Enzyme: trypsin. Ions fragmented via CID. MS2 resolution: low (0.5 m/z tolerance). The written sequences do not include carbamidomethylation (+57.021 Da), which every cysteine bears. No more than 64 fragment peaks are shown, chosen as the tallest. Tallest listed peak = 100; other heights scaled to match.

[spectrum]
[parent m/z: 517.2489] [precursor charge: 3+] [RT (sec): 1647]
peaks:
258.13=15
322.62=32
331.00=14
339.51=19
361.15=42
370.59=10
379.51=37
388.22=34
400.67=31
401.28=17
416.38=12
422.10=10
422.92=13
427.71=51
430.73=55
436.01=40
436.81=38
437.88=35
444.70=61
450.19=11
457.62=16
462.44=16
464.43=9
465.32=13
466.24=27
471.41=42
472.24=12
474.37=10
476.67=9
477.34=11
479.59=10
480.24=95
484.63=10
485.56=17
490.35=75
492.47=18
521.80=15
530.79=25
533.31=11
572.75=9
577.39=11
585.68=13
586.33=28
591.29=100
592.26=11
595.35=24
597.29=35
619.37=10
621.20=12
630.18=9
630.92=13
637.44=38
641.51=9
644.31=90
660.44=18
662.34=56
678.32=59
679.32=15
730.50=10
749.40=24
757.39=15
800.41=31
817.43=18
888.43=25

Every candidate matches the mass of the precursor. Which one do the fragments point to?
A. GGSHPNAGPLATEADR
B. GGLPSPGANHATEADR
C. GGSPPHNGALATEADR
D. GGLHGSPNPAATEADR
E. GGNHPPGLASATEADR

(A)
Matched b and y fragment ions: 17 for A, 14 for B, 13 for C, 13 for D and 13 for E.

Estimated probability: 99%
Marked peaks:
| m/z | ion |
|---|---|
| 591.29 | y5 |
| 480.24 | b11²⁺ |
| 490.35 | y4 |
| 444.70 | b10²⁺ |
| 678.32 | b8 |
| 662.34 | y6 |
| 361.15 | y3 |
| 388.22 | b9²⁺ |
| 888.43 | b10 |
| 530.79 | b12²⁺ |
| 595.35 | b13²⁺ |
| 679.32 | b8 isotope |
| 757.39 | y7-H2O or b9-H2O |
| 630.92 | b14²⁺ |
| 465.32 | y9²⁺ |
| 621.20 | b7 |
| 592.26 | y5 isotope |